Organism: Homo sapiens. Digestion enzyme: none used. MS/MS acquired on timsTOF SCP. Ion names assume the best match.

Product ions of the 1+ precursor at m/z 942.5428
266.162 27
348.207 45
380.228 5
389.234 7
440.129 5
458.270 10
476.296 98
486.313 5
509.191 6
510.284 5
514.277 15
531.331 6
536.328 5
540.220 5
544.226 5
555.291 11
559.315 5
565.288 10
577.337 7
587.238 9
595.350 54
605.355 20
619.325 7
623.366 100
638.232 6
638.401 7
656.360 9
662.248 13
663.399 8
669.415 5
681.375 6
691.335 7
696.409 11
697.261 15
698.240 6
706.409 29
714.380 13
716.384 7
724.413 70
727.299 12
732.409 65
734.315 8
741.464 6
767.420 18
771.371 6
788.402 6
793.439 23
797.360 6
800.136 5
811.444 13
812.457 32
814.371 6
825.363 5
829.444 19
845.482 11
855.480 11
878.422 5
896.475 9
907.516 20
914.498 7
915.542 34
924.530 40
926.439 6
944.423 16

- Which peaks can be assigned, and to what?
  595.350 y_5, 732.409 y_6 +H, 845.482 y_7 +L, 348.207 b_3 +PLH, 476.296 b_4 +K, 623.366 b_5 +F, 724.413 b_6 +T, 811.444 b_7 +S, 577.337 y_5-H2O, 714.380 y_6-H2O, 605.355 b_5-H2O, 706.409 b_6-H2O, 793.439 b_7-H2O, 696.409 a_6, 924.530 precursor-H2O, 266.162 int(HK), 514.277 int(HKFT)

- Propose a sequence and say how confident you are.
  PLHKFTSI
How sure: secure, 99%

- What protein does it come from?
  Cathepsin D (CTSD, P07339), residues 25 to 32.

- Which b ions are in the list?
  b3, b4, b5, b6 and b7.